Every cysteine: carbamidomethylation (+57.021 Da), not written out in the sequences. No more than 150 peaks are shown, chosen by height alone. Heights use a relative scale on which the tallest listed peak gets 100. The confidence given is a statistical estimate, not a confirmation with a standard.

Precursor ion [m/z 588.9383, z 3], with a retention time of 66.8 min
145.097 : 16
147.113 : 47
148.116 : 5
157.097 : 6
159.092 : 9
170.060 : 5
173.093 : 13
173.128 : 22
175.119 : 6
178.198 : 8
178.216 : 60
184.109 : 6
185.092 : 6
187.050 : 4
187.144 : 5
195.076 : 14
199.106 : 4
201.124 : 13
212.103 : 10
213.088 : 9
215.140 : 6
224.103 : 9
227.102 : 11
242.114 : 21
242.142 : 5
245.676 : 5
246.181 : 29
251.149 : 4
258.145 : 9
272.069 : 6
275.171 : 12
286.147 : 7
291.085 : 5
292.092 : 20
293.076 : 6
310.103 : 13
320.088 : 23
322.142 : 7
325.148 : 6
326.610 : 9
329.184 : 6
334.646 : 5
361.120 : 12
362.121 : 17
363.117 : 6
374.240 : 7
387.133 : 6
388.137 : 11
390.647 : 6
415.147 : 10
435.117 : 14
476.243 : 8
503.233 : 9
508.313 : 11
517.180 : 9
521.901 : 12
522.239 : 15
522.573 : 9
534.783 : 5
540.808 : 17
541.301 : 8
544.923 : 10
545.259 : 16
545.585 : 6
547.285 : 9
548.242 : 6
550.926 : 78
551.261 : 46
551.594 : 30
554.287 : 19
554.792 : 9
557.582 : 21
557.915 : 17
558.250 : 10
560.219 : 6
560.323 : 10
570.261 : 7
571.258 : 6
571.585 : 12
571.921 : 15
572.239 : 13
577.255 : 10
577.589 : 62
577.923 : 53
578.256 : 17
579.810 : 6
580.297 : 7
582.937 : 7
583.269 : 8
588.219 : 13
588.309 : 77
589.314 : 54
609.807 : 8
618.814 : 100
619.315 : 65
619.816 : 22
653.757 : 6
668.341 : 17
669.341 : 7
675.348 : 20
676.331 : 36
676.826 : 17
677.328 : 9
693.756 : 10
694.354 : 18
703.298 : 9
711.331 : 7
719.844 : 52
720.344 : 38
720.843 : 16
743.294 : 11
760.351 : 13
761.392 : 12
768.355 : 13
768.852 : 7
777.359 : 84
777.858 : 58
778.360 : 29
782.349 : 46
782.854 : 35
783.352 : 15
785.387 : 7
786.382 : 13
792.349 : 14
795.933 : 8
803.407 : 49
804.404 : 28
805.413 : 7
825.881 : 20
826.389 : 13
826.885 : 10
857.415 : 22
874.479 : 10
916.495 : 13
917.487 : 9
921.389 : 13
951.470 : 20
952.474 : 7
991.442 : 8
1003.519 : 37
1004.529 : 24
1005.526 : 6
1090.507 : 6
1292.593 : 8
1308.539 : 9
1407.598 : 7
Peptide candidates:
  NPDSDERPWCYVVK (very high)
Chemical formula: C77H113N21O25S
Monoisotopic mass: 1763.7937 Da
Error: -0.4 ppm
Bond coverage: 12 of 13
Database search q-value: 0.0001
Fragment matches: 618.814 (y9++); 777.359 (y12++); 550.926 (y13+++); 619.315 (y9++ M+1); 777.858 (y12++ M+1); 719.844 (y11++); 147.113 (y1); 551.261 (y13+++ M+1); 720.344 (y11++ M+1); 676.331 (y10++); 551.594 (y13+++ M+2); 246.181 (y2); 778.360 (y12++ M+2); 173.128 (y3++); 619.816 (y9++ M+2); 825.881 (y13++); 951.470 (y7); 554.287 (y8++); 668.341 (y5); 720.843 (y11++ M+2); 522.239 (internal CYVV); 195.076 (b2-NH3); 310.103 (b3-NH3); 768.355 (y12-H2O++); 826.389 (y13++ M+1); 508.313 (y4); 415.147 (internal PDSD); 212.103 (b2); 826.885 (y13++ M+2); 554.792 (y8++ M+1); 159.092 (immonium W); 476.243 (y7++); 583.269 (parent-H2O+++ M+1); 609.807 (y9-H2O++); 768.852 (y12-H2O++ M+1); 952.474 (y7 M+1); 669.341 (y5 M+1); 582.937 (parent-H2O+++); 711.331 (y11-NH3++); 184.109 (a2); 148.116 (y1 M+1)
Probable co-eluting peptide: ATSIQDWVQK (2+, m/z 588.31): 173.093 (b2); 275.171 (y2); 374.240 (y3); 560.323 (y4); 675.348 (y5); 803.407 (y6); 1003.519 (y8)

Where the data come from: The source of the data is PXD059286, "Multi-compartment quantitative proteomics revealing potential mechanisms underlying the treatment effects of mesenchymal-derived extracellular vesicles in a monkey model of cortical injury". Derived from Macaca mulatta. Conditions of this sample: material: depleted plasma; health: cortical injury of primary motor cortex; time: 14 days after injury (before second infusion). Digestion: trypsin. Instrument: Orbitrap Fusion Lumos (fragmentation by HCD).